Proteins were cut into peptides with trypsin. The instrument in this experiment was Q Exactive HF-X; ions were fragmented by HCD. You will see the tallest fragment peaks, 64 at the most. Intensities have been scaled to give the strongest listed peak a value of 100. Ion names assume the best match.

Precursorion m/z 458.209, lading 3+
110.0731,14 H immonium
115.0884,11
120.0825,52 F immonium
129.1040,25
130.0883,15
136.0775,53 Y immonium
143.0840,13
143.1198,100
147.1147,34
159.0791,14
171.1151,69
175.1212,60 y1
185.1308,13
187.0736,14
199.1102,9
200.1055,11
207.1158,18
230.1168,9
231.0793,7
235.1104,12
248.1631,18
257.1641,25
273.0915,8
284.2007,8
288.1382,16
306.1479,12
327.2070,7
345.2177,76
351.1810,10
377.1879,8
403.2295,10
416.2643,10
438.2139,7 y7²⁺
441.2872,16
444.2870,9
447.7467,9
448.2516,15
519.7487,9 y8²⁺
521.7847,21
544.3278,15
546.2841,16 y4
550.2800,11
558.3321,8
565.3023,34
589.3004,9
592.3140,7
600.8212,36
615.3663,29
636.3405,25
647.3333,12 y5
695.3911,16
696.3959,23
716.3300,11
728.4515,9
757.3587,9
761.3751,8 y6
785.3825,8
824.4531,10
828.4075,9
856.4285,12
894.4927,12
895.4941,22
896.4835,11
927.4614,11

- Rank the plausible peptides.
  1. NGYYNNTSFHR, probable
Likely interfering peptide: VAASFAQHNVPTK (3+), giving y1 147.11, b2 171.12, y2 248.16, y3 345.22, y4 444.29, y5 558.33, y6 695.39, y8 894.49